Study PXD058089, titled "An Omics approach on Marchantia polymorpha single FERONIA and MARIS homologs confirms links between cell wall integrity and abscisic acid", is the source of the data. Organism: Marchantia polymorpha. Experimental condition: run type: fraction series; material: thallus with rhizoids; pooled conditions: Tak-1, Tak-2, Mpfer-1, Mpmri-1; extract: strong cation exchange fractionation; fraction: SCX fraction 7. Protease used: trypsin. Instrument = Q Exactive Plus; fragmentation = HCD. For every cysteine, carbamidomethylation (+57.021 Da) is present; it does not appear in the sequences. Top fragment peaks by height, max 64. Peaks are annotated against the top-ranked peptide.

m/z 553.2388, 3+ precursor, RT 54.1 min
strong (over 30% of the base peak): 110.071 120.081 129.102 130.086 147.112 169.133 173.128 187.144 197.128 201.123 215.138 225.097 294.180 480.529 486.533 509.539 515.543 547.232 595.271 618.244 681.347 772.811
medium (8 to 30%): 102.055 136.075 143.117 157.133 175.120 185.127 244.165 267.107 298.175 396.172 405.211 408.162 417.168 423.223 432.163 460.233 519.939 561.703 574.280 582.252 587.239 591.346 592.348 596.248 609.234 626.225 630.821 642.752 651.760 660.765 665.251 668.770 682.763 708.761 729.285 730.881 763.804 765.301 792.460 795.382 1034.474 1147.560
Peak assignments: 102.055 [imm. E] | 110.071 [imm. H] | 120.081 [imm. F] | 129.102 [y1-H2O] | 130.086 [y1-NH3] | 147.112 [y1] | 173.128 [a2] | 201.123 [b2] | 225.097 [int(SH)] | 267.107 [int(HE)] | 294.180 [y2] | 405.211 [y3-H2O] | 423.223 [y3] | 432.163 [b8++] | 486.533 [y13+++] | 515.543 [y14+++] | 547.232 [p-H2O+++] | 587.239 [y11-H2O++] | 595.271 [y5] | 596.248 [y11++] | 609.234 [b12-H2O++] | 618.244 [b12++] | 651.760 [y12-H2O++] | 660.765 [y12++] | 682.763 [b13++] | 763.804 [y14-H2O++] | 772.811 [y14++] | 795.382 [y7]
Rank 1: LSHEVSGDSLGDEFK and a calcium ion in place of two protons (+37.947 Da), position not fixed by the fragments (fairly confident)
Measured neutral mass: 1656.695 Da